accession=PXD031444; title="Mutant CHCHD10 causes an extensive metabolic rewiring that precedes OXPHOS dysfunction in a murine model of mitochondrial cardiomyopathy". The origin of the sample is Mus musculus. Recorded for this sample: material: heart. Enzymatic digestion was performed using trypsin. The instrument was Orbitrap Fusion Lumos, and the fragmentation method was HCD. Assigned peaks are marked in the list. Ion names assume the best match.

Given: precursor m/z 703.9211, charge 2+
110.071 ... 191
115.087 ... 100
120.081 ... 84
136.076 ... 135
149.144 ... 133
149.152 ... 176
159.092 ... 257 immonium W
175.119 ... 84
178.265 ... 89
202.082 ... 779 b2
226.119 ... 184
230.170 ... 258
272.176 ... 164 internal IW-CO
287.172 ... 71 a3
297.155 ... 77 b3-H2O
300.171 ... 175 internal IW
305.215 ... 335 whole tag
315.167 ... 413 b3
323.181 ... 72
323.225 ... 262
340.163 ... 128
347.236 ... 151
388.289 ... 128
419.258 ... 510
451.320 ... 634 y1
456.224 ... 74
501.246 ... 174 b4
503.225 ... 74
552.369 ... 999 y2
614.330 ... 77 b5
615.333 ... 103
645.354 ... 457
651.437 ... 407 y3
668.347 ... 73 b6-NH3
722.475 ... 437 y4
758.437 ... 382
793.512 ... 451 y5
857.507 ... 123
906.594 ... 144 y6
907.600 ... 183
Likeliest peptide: SNIWLAAVTK[TMTpro]
Reliability: 99%
Monoisotopic mass: 1405.8254 Da
Error: +1.6 ppm
Matched intensity: 58%
Bond coverage: 8 of 9
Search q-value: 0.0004